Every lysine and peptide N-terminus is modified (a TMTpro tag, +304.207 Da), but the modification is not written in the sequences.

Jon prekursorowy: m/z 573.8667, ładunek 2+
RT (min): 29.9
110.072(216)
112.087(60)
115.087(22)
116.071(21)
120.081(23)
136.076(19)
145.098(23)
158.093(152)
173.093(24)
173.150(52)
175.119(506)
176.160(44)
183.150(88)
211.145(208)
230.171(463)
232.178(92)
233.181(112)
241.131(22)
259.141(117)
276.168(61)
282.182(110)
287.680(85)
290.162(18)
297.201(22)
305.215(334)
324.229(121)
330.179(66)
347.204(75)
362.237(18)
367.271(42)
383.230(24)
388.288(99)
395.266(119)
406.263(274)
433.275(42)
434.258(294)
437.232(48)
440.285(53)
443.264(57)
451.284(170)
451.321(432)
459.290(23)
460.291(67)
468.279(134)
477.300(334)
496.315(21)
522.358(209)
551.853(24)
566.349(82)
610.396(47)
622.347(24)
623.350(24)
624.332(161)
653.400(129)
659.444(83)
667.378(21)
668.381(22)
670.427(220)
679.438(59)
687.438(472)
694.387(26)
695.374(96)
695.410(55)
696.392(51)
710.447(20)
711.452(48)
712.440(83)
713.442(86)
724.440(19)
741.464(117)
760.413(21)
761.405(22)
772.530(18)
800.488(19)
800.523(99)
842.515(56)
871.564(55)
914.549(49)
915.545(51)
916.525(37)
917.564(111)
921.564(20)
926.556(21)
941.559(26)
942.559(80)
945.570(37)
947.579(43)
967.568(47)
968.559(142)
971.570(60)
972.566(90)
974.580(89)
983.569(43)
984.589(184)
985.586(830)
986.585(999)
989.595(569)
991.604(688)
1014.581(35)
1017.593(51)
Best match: TAPLIATR
Confidence in the match: confident
Elemental formula: C45[13C]7H92N12[15N]2O14
Error: +8.3 ppm
Organism: Mus musculus
Interpreted peaks: y(1) (175.119) | y(2) (276.168) | y(3) (347.204) | y(4) (460.291) | y(6) (670.427) | y(7) (741.464) | b(1) (406.263) | b(2) (477.300) | b(4) (687.438) | b(5) (800.523) | b(6) (871.564) | y(1)-NH3 (158.093) | y(2)-NH3 (259.141) | y(3)-NH3 (330.179) | y(4)-NH3 (443.264) | y(6)-NH3 (653.400) | y(7)-NH3 (724.440) | b(2)-H2O (459.290) | a(4) (659.444) | a(5) (772.530) | internal APL (282.182) | internal PLI (324.229) | internal APLI (395.266) | internal PLIAT (496.315) | Imm-R-NH3 (112.087) | whole tag (305.215)

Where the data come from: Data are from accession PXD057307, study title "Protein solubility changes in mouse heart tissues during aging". The origin of the sample is Mus musculus. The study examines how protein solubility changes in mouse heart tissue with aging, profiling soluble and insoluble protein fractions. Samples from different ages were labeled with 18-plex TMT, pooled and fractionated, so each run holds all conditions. Sample details: material: heart tissue; fraction: 40. Digestion protease: trypsin. The instrument was Q Exactive HF, and the fragmentation method was HCD.